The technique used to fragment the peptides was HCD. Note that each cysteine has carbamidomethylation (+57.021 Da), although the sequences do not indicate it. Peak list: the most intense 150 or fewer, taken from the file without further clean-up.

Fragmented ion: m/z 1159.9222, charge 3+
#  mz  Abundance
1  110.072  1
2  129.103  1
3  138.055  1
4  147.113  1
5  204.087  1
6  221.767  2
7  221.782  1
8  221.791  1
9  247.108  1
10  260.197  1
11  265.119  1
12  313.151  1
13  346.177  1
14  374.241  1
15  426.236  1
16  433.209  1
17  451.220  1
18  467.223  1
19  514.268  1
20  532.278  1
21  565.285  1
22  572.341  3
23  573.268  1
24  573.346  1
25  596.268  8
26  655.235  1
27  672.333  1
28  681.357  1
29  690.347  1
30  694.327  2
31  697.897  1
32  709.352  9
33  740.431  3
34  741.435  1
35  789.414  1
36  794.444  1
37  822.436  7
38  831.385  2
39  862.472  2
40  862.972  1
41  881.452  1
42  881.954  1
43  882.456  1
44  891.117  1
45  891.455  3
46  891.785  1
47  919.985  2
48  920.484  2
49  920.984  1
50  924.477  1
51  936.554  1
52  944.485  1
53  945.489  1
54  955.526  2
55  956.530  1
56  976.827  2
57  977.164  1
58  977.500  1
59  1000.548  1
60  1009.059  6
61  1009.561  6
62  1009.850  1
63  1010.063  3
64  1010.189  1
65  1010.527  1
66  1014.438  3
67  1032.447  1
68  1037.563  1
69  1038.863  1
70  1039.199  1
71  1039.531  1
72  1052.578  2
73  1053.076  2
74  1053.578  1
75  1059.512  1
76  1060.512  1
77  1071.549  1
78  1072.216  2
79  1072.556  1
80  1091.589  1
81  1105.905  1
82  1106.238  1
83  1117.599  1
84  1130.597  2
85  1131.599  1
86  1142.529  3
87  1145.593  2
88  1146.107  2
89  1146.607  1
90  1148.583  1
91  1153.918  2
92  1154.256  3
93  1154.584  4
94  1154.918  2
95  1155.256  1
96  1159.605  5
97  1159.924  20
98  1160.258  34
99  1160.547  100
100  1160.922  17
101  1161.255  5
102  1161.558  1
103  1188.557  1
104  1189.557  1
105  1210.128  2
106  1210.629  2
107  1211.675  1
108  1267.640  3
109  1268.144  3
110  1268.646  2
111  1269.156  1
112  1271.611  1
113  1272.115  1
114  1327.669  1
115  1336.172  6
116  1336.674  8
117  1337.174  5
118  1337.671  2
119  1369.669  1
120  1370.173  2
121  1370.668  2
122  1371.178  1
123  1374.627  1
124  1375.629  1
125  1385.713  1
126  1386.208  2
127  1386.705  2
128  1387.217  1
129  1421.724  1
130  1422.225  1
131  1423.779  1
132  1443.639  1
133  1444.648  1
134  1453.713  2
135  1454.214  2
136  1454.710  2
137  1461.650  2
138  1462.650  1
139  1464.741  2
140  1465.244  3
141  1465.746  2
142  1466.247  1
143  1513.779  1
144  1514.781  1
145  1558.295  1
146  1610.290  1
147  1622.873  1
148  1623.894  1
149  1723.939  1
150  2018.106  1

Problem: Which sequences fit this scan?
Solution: YTVSVSAVHDEGESPPVTAQETTRPVPAPTNLK
Confidence: very strong, 99%

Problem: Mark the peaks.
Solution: y1 +K 147.113, y2 +L 260.197, y3 +N 374.241, y5 +PT 572.341, y7 +PA 740.431, y9 +PV 936.554, y16 1723.939, y16 2+ 862.472, y19 2+ +PPV 1009.059, y20 2+ +S 1052.578, y23 2+ +EGE 1210.128, y24 2+ +D 1267.640, y25 2+ +H 1336.172, y26 2+ +V 1385.713, y28 2+ +SA 1464.741, y30 3+ +SV 1038.863, b2 +YT 265.119, b4 +VS 451.220, b9 944.485, b10 +D 1059.512, b11 +E 1188.557, b13 +GE 1374.627, b14 +S 1461.650, b24 2+ 1271.611, b26 2+ +PV 1369.669, b28 2+ +PA 1453.713, y1-H2O 129.103, y19-NH3 2+ 1000.548, y25-NH3 2+ 1327.669, b2-H2O 247.108, b3-H2O 346.177, b4-H2O 433.209, b5-H2O 532.278, b7-H2O 690.347, b8-H2O 789.414, b14-H2O 1443.639, precursor-H2O 3+ 1153.918, precursor 3+ 1159.924, internal-PTN 313.151, internal-PTNL 426.236, immonium H 110.072, y5 iso1 573.346, y7 iso1 741.435, y16 2+ iso1 862.972, b9 iso1 945.489, y19 2+ iso1 1009.561, y19 2+ iso2 1010.063, y30 3+ iso1 1039.199, y30 3+ iso2 1039.531, y20 2+ iso1 1053.076, y20 2+ iso2 1053.578, b10 iso1 1060.512, precursor-H2O 3+ iso1 1154.256, precursor-H2O 3+ iso2 1154.584, precursor-H2O 3+ iso3 1154.918, precursor 3+ iso1 1160.258, b11 iso1 1189.557, y23 2+ iso1 1210.629, y24 2+ iso1 1268.144, y24 2+ iso2 1268.646, y24 2+ iso3 1269.156, b24 2+ iso1 1272.115, y25 2+ iso1 1336.674, y25 2+ iso2 1337.174, y25 2+ iso3 1337.671, b26 2+ iso1 1370.173, b26 2+ iso2 1370.668, b26 2+ iso3 1371.178, b13 iso1 1375.629, y26 2+ iso1 1386.208, y26 2+ iso2 1386.705, y26 2+ iso3 1387.217, b14-H2O iso1 1444.648, b28 2+ iso1 1454.214, b28 2+ iso2 1454.710, b14 iso1 1462.650, y28 2+ iso1 1465.244, y28 2+ iso2 1465.746, y28 2+ iso3 1466.247